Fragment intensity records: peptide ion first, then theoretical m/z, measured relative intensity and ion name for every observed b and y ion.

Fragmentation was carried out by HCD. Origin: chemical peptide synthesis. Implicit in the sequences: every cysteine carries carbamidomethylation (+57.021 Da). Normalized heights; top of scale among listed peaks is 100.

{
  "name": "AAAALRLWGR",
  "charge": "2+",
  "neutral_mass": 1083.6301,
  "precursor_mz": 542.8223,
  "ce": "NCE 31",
  "moz": [143.081,175.119,214.119,232.140,285.156,398.240,418.220,436.267,471.785,507.304,531.304,554.341,667.425,853.504,910.526],
  "height": [100,100,94,42,53,19,58,12,30,12,85,38,22,35,77],
  "ion": ["b2","y1","b3","y2","b4","b5","y3","y7(2+)","y8(2+)","y9(2+)","y4","b6","b7","b8","b9"]
}

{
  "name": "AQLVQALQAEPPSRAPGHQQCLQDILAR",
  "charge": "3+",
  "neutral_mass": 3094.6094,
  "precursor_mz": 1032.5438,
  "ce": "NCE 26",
  "moz": [175.119,200.103,246.156,313.187,359.240,412.255,472.324,540.314,587.351,611.351,691.354,715.410,724.435,768.391,780.928,803.910,828.494,829.455,852.494,881.960,923.531,926.495,974.003,988.524,990.524,1022.529,1052.573,1087.050,1116.583,1122.569,1186.598,1243.140,1244.642,1278.659,1312.654,1342.688,1392.222,1535.775,1560.849],
  "height": [5,50,1,65,2,29,17,11,1,22,3,2,16,7,1,2,1,1,8,2,10,2,5,2,2,100,12,20,2,25,22,16,16,16,1,15,5,2,2],
  "ion": ["y1","b2","y2","b3","y3","b4","y4","b5","y5","b6","y11(2+)","y6","b7","y13(2+)","b15(2+)","y14(2+)","y7","b16(2+)","b8","y15(2+)","b9","b18(2+)","y17(2+)","y8","b19(2+)","y18(2+)","b10","y19(2+)","y9","y20(2+)","y21(2+)","y22(2+)","y10","y23(2+)","b24(2+)","y24(2+)","y25(2+)","y13","b15"]
}

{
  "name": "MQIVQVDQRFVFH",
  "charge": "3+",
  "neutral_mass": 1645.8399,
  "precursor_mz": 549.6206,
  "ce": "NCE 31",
  "moz": [156.077,260.106,303.145,373.190,402.214,417.224,472.259,474.738,524.272,549.282,588.301,600.317,637.836,694.378,705.383,758.407,833.442,948.469,1047.537,1175.596,1274.664,1344.709],
  "height": [92,100,39,17,3,30,2,5,12,69,38,1,61,69,3,13,13,14,15,13,4,2],
  "ion": ["y1","b2","y2","b3","y3","y6(2+)","b4","y7(2+)","y8(2+)","y4","y9(2+)","b5","y10(2+)","y11(2+)","y5","y12(2+)","y6","y7","y8","y9","y10","b11"]
}

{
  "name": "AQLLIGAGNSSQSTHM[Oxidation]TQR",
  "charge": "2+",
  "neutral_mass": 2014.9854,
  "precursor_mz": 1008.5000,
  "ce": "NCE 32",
  "moz": [175.119,200.103,303.178,313.187,404.225,426.271,539.355,551.261,667.414,675.297,688.320,739.326,789.367,795.868,852.410,876.399,908.952,1004.458,1091.490,1178.522,1292.565,1349.586,1420.623,1477.645,1590.729,1703.813],
  "height": [5,58,5,100,10,40,6,6,5,6,6,13,6,14,6,6,6,4,5,8,5,21,5,43,13,3],
  "ion": ["y1","b2","y2","b3","y3","b4","b5","y4","b7","y12(2+)","y5","y14(2+)","y6","y15(2+)","y16(2+)","y7","y17(2+)","y8","y9","y10","y11","y12","y13","y14","y15","y16"]
}

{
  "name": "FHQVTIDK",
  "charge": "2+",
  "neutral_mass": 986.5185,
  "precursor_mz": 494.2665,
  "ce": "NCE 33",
  "moz": [147.113,262.140,285.135,375.224,413.193,420.732,476.271,512.262,575.340,613.309,703.398,840.457,841.420],
  "height": [69,35,86,8,29,100,15,12,11,17,59,8,9],
  "ion": ["y1","y2","b2","y3","b3","y7(2+)","y4","b4","y5","b5","y6","y7","b7"]
}

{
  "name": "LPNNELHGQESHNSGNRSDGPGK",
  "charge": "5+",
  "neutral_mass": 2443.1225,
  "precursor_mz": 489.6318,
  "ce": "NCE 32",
  "moz": [147.113,358.208,409.194,438.204,487.736,542.912,544.758,568.273,588.598,613.287,626.293,656.803,707.322,721.324,745.336,813.864,882.394,938.936],
  "height": [31,80,19,26,45,58,100,31,54,27,40,42,26,28,93,83,34,20],
  "ion": ["y1","y4","y12(3+)","y13(3+)","y10(2+)","y16(3+)","y11(2+)","b5","y17(3+)","y12(2+)","y18(3+)","y13(2+)","y20(3+)","y14(2+)","y21(3+)","y16(2+)","y17(2+)","y18(2+)"]
}

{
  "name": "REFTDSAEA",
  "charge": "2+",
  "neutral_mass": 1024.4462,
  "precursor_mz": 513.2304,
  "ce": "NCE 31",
  "moz": [219.098,433.219,534.267,649.294,736.326,807.363,936.406],
  "height": [5,10,11,44,64,100,23],
  "ion": ["y2","b3","b4","b5","b6","b7","b8"]
}

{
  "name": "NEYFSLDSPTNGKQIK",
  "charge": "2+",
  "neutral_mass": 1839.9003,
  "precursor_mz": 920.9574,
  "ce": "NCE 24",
  "moz": [147.113,244.093,260.197,388.255,407.156,554.225,573.372,641.257,644.349,717.883,754.341,788.462,791.363,799.415,863.936,869.368,885.515,956.400,972.547,1087.574,1200.658,1287.690,1434.759,1453.659,1581.718,1597.822],
  "height": [20,62,16,19,100,31,12,15,12,24,12,6,11,56,6,43,62,12,99,76,36,70,39,9,9,11],
  "ion": ["y1","b2","y2","y3","b3","b4","y5","b5","y12(2+)","y13(2+)","b6","y7","b14(2+)","y14(2+)","y15(2+)","b7","y8","b8","y9","y10","y11","y12","y13","b13","b14","y14"]
}

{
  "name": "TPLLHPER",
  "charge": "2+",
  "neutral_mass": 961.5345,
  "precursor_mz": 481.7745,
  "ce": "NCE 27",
  "moz": [175.119,199.108,269.640,304.162,312.192,326.182,382.724,401.214,425.276,431.251,538.273,562.335,651.357,764.441,788.430,861.494],
  "height": [91,16,11,46,30,8,19,59,13,100,88,11,54,38,9,8],
  "ion": ["y1","b2","y4(2+)","y2","b3","y5(2+)","y6(2+)","y3","b4","y7(2+)","y4","b5","y5","y6","b7","y7"]
}

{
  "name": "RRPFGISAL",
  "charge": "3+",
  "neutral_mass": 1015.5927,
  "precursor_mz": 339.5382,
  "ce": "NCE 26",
  "moz": [132.102,157.108,203.139,279.169,290.171,307.680,313.210,364.222,407.738,443.256,614.352,727.436,814.468],
  "height": [45,1,5,1,1,8,1,12,100,51,1,2,6],
  "ion": ["y1","b2(2+)","y2","b4(2+)","y3","b5(2+)","b2","b6(2+)","b7(2+)","b8(2+)","b5","b6","b7"]
}

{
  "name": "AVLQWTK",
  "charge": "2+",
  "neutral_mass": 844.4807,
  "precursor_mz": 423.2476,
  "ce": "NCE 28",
  "moz": [147.113,171.113,248.160,284.197,338.195,387.729,412.255,434.240,562.298,675.382,774.451],
  "height": [5,30,6,2,9,2,1,27,18,100,6],
  "ion": ["y1","b2","y2","b3","y5(2+)","y6(2+)","b4","y3","y4","y5","y6"]
}

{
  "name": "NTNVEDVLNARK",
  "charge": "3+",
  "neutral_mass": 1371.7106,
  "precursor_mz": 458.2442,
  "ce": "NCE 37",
  "moz": [147.113,216.098,244.651,301.193,303.214,330.141,350.727,374.251,408.240,429.209,472.762,488.294,522.296,601.378,673.279,700.446,815.473,944.516,1043.584],
  "height": [11,37,3,11,6,3,10,23,10,3,11,100,6,86,1,36,40,40,5],
  "ion": ["y1","b2","y4(2+)","y5(2+)","y2","b3","y6(2+)","y3","y7(2+)","b4","y8(2+)","y4","y9(2+)","y5","b6","y6","y7","y8","y9"]
}